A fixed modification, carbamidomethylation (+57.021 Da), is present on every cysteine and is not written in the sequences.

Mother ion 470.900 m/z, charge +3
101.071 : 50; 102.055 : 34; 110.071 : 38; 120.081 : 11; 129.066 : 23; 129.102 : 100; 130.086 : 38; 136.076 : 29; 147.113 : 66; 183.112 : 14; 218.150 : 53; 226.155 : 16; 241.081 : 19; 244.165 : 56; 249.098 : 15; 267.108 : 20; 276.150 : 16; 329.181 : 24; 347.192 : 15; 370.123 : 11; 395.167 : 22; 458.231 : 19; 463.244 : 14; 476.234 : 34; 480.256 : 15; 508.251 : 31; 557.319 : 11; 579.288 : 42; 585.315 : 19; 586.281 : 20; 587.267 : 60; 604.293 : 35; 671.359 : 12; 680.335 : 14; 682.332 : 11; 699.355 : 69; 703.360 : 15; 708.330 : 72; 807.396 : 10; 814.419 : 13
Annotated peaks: 147.11: y1, 218.15: y2, 347.19: y3, 476.23: y4, 604.29: y5, 703.36: y6, 129.07: b2, 395.17: b4, 508.25: b5, 579.29: b6, 708.33: b7, 807.40: b8, 129.10: y1-H2O, 130.09: y1-NH3, 329.18: y3-H2O, 586.28: y5-H2O, 587.27: y5-NH3, 101.07: a2, 480.26: a5, 680.34: a7, 249.10: internal EH-H2O, 267.11: internal EH, 102.06: immonium E, 110.07: immonium H
Proposed peptides:
#1 GAEHLAQ(deam)VQEEAK (almost certain)
Elemental formula: C59H95N17O23
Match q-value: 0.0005
Precursor neutral mass: 1409.678 Da
Stretches of unproven order: G1-A2, E3-H4

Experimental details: Recorded for this sample: organism: Homo sapiens; material: dental calculus (archaeological). Digestion of the proteins employed trypsin. Instrument: Q Exactive Plus, HCD.